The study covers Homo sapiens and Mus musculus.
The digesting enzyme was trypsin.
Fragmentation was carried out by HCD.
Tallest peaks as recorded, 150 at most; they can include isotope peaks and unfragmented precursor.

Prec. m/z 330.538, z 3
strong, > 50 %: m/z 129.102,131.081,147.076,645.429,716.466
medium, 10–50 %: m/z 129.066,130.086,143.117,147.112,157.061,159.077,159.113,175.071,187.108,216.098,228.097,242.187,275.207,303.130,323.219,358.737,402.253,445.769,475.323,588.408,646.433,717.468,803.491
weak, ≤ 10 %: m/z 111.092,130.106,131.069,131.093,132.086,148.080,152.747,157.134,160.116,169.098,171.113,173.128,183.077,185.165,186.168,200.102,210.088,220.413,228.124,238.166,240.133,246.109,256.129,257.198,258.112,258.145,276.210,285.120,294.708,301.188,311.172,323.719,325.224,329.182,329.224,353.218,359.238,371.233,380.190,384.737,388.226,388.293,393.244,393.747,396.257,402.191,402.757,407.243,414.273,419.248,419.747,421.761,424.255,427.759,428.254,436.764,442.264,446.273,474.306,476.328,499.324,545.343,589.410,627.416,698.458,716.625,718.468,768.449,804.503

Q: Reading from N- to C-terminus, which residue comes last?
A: Lysine, i.e. K.

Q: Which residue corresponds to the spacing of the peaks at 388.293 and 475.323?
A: That is a gap of 87.030, so it matches serine (S) (residue mass 87.032).

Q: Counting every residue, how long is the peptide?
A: It contains 10 residues.

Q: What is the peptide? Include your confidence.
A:
1. VSSAGLSLKK (confidence 0.99)

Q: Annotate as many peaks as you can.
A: 147.112 is y1+ | 275.207 is y2+ | 388.293 is y3+ | 475.323 is y4+ | 238.166 is y4++ | 588.408 is y5+ | 294.708 is y5++ | 645.429 is y6+ | 323.219 is y6++ | 716.466 is y7+ | 358.737 is y7++ | 803.491 is y8+ | 402.253 is y8++ | 445.769 is y9++ | 187.108 is b2+ | 129.102 is y1-H2O+ | 130.086 is y1-NH3+ | 257.198 is y2-H2O+ | 627.416 is y6-H2O+ | 698.458 is y7-H2O+ | 393.244 is y8-H2O++ | 436.764 is y9-H2O++ | 169.098 is b2-H2O+ | 256.129 is b3-H2O+ | 159.113 is a2+ | 129.066 is int(AG) | 131.081 is int(SA-CO) | 143.117 is int(GL-CO) | 147.076 is int(SS-CO) | 157.061 is int(SS-H2O) | 159.077 is int(SA) | 171.113 is int(GL) | 175.071 is int(SS) | 216.098 is int(SAG) | 228.097 is int(SSA-H2O) | 240.133 is int(GLS-H2O) | 242.187 is int(LK) | 246.109 is int(SSA) | 258.145 is int(GLS) | 303.130 is int(SSAG) | 329.182 is int(SAGL) | 130.106 is y1-H2O+ 13C | 132.086 is int(SA-CO) 13C | 148.080 is int(SS-CO) 13C | 160.116 is a2+ 13C | 276.210 is y2+ 13C | 323.719 is y6++ 13C | 359.238 is y7++ 13C | 402.757 is y8++ 13C | 446.273 is y9++ 13C | 476.328 is y4+ 13C | 589.410 is y5+ 13C | 646.433 is y6+ 13C | 717.468 is y7+ 13C | 718.468 is y7+ 13C2

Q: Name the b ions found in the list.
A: b2.